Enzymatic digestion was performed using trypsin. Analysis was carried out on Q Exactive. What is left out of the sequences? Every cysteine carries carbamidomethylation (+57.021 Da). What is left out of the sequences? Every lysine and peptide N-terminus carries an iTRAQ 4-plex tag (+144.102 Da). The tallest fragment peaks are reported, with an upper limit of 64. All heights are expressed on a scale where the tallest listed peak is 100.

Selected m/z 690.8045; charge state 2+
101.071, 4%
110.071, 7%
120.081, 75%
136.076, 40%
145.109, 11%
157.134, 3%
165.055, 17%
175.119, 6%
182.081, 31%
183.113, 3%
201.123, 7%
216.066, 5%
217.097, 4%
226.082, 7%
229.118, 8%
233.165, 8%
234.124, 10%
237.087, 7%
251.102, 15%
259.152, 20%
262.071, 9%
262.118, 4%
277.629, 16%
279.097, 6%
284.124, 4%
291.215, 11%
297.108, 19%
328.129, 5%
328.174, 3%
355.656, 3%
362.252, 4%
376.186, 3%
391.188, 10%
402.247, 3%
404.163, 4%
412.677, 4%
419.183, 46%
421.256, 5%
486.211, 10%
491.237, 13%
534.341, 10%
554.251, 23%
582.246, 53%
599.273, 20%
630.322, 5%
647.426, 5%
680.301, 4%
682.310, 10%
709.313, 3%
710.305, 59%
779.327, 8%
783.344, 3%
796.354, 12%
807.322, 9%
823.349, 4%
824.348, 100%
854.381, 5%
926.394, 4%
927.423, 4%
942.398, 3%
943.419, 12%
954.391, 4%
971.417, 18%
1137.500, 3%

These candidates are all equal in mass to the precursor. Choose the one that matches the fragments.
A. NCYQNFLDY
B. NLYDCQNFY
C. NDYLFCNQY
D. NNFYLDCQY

Best fit: A

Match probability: 99%
Assignments: 182.081 (y1) | 297.108 (y2) | 259.152 (b1) | 419.183 (b2) | 582.246 (b3) | 710.305 (b4) | 824.348 (b5) | 971.417 (b6) | 279.097 (y2-H2O) | 807.322 (b5-NH3) | 954.391 (b6-NH3) | 391.188 (a2) | 554.251 (a3) | 682.310 (a4) | 796.354 (a5) | 943.419 (a6) | 201.123 (int(LD-CO)) | 229.118 (int(LD)) | 234.124 (int(NF-CO)) | 262.118 (int(NF)) | 376.186 (int(FLD)) | 101.071 (Q immonium) | 120.081 (F immonium) | 136.076 (Y immonium) | 145.109 (tag ion)